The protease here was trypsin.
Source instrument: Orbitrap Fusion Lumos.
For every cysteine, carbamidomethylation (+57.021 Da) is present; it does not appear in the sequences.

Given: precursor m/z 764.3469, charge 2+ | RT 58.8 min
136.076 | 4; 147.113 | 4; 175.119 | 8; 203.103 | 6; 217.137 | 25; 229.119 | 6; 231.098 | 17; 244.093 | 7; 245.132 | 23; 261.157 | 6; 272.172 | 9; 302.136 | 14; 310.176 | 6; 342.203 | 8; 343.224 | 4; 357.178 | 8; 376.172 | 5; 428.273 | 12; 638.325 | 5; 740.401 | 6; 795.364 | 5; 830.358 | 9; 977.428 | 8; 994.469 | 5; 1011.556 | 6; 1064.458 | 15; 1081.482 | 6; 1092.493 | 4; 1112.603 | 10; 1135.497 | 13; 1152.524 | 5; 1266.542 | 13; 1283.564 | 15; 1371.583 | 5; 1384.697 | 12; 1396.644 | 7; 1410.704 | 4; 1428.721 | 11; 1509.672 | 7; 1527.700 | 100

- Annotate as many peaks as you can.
  175.119 = y1 | 272.172 = y2 | 428.273 = y3 | 1081.482 = y9 | 1152.524 = y10 | 1283.564 = y11 | 1396.644 = y12 | 245.132 = b2 | 376.172 = b3 | 830.358 = y7-NH3 | 977.428 = y8-NH3 | 1064.458 = y9-NH3 | 1135.497 = y10-NH3 | 1266.542 = y11-NH3 | 217.137 = a2

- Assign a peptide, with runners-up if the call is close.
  {"MLMASFSGCDRPR": "99%"}

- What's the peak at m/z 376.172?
  m/z 376.172 is assigned as b3, that is, the first 3 residues (MLM), charge 1+.